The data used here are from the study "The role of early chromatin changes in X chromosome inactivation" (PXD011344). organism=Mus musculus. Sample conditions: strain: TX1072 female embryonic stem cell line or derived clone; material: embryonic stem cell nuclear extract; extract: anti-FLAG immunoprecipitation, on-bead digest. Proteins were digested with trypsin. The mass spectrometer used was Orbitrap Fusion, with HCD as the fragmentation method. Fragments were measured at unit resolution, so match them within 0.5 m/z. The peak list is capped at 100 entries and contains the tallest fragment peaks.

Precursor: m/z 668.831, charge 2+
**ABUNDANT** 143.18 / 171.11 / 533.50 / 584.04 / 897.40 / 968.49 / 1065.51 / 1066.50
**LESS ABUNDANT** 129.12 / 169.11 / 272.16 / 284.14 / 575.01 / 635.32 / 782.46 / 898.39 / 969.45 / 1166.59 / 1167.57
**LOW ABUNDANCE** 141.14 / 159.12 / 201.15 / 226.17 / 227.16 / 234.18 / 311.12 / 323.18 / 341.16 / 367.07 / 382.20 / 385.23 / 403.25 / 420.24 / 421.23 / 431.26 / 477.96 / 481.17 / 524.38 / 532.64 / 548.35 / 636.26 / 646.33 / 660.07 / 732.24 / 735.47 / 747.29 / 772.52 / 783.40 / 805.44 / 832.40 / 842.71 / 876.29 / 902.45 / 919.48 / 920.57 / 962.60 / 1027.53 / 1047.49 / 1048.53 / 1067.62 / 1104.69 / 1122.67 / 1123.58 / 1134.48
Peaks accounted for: 403.25 [y3]; 782.46 [y6]; 968.49 [y7]; 1065.51 [y8]; 533.50 [y8++]; 272.16 [b3]; 805.44 [b7]; 385.23 [y3-H2O]; 660.07 [precursor-H2O++]; 159.12 [imm(W)]; 783.40 [y6 M+1]; 969.45 [y7 M+1]; 1066.50 [y8 M+1]
Rank 1: AISPWSYELDR
Certainty: 95%
Elemental formula: C61H89N15O19
Cleavages seen: 5 of 10
Source protein: Interleukin-25 (Il25, Q8VHH8)
Taxon: Mus musculus
Neutral mass: 1335.647 Da
Order not shown by the fragments: A1-S3, S6-Y7, L9-R11